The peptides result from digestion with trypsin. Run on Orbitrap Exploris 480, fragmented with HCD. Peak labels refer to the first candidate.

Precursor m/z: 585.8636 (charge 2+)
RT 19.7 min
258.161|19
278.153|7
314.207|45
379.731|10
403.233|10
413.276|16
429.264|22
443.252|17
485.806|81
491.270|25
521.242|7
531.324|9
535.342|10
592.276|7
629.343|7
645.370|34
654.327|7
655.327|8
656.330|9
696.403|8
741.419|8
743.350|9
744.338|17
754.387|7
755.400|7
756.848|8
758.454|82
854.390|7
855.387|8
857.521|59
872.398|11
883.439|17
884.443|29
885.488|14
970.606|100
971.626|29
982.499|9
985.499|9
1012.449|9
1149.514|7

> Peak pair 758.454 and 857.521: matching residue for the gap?
The gap equals 99.067 and corresponds to valine (V), which has a residue mass of 99.068.

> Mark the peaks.
y3 +IDR (403.233) | y4 +K (531.324) | y5 +N (645.370) | y6 +I (758.454) | y6^2+ (379.731) | y7 +V (857.521) | y7^2+ (429.264) | y8 +L (970.606) | y8^2+ (485.806) | y9^2+ +V (535.342) | b3 +TVL (314.207) | b4 +V (413.276) | y6-17 (741.419)

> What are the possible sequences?
1. TVLVINKIDR 0.99

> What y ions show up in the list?
y3, y4, y5, y6, y7, y8 and y9.

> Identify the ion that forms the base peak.
m/z 970.606: y8, the last 8 residues (LVINKIDR), charge 1+.